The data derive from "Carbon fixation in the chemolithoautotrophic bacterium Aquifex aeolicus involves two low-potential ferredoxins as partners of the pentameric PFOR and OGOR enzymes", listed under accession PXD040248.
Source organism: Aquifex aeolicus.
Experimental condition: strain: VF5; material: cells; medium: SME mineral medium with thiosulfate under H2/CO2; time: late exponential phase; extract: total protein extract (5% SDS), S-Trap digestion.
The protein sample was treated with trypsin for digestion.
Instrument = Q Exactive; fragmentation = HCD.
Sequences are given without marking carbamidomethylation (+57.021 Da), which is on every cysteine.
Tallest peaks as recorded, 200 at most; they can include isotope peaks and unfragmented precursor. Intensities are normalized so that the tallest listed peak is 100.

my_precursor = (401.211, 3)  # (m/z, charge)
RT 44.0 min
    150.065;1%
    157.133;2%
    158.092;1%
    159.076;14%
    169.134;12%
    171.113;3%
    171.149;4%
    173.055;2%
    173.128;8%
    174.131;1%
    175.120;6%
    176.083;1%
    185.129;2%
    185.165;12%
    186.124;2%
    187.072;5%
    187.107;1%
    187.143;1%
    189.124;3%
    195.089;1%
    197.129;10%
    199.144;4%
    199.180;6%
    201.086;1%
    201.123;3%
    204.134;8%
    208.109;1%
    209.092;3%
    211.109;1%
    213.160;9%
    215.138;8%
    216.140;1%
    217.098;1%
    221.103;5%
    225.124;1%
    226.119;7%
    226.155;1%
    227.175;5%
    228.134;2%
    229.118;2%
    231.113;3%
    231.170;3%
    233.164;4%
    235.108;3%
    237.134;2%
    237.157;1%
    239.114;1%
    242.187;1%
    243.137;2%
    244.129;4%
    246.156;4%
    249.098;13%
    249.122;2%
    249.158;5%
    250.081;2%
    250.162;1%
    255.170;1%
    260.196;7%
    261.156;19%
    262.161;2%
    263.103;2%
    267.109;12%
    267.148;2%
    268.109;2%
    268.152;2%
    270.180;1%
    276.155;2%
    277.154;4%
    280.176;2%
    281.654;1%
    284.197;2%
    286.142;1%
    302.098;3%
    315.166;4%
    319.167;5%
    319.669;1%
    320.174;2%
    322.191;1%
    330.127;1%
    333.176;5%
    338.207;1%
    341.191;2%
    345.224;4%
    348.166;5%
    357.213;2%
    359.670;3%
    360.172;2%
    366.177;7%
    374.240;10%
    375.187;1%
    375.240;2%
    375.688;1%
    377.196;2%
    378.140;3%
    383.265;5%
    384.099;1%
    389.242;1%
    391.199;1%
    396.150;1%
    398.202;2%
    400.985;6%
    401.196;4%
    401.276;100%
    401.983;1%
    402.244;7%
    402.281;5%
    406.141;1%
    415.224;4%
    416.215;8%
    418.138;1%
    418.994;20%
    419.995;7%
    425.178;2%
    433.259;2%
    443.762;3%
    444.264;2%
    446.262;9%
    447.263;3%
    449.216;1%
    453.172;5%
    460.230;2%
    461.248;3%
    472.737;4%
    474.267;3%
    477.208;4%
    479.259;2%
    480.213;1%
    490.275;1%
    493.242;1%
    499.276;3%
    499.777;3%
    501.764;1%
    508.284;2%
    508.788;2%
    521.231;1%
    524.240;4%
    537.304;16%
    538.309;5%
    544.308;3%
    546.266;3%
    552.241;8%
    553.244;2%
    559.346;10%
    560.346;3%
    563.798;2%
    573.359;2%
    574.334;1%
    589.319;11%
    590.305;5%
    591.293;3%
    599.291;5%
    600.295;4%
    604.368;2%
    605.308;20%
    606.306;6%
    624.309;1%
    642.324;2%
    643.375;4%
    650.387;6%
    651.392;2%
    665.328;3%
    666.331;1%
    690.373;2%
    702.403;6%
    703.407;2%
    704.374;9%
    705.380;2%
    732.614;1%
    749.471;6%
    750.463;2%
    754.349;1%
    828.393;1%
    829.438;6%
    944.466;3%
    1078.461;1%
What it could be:
  GEEHVIYINK - 0.99
Theoretical neutral mass: 1200.6139 Da
Bonds covered: 7 of 9
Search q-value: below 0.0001
Protein: HupH hydrogenase expression protein C-terminal domain-containing protein (aq_669, O66900)
Protein positions: 23-32
Precursor neutral mass: 1200.611 Da
Stretches of unproven order: G1-E2, N9-K10
What each peak is:
y_2 261.156
y_3 374.240
y_4 537.304
y_5 650.387
y_7++ 443.762
y_8++ 508.284
b_2 187.072
b_4 453.172
b_5 552.241
b_6 665.328
b_7 828.393
y_2-NH3 244.129
y_3-NH3 357.213
y_8-H2O++ 499.276
y_9-H2O++ 563.798
a_2 159.076
a_4 425.178
internal EHV-H2O 348.166
internal EHV 366.177
internal EEH-H2O 378.140
internal YIN 391.199
internal EEH 396.150
internal EHVI 479.259
y_2 13C 262.161
y_3 13C 375.240
y_7++ 13C 444.264
y_8-H2O++ 13C 499.777
y_8++ 13C 508.788
y_4 13C 538.309
b_5 13C 553.244
y_5 13C 651.392
b_6 13C 666.331